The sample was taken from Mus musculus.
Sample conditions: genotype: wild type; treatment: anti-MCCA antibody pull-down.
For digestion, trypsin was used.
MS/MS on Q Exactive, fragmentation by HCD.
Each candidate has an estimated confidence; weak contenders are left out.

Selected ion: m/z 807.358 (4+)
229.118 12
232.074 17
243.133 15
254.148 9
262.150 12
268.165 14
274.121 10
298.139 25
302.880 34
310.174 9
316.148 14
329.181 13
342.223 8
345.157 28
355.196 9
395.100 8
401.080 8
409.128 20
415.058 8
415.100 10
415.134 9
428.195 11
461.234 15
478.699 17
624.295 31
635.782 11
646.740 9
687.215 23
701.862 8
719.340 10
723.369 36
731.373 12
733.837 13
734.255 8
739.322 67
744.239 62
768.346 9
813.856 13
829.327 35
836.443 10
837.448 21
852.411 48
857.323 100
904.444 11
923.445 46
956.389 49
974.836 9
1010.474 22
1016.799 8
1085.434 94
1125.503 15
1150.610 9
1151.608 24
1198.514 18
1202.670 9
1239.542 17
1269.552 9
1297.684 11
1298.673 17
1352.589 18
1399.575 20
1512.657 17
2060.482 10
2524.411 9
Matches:
- C(cam)HQ(-nh3)YDGLVELATIC(cam)ALC(cam)NDSALDYNEAK - 75%
Precursor neutral mass: 3225.403 Da
Annotation:
m/z 229.118: int(VE)
m/z 232.074: int(C(cam)A)
m/z 243.133: int(EL)
m/z 274.121: int(IC(cam))
m/z 329.181: y3-H2O
m/z 345.157: int(IC(cam)A)
m/z 409.128: b3
m/z 461.234: y4
m/z 478.699: b8++
m/z 624.295: y5
m/z 687.215: b5
m/z 733.837: b13-NH3++
m/z 739.322: y6
m/z 744.239: b6
m/z 829.327: a7
m/z 852.411: y7
m/z 857.323: b7
m/z 923.445: y8
m/z 956.389: b8
m/z 1010.474: y9
m/z 1085.434: b9
m/z 1125.503: y10
m/z 1198.514: b10
m/z 1239.542: y11
m/z 1269.552: b11
m/z 1352.589: b12-H2O
m/z 1399.575: y12
m/z 1512.657: y13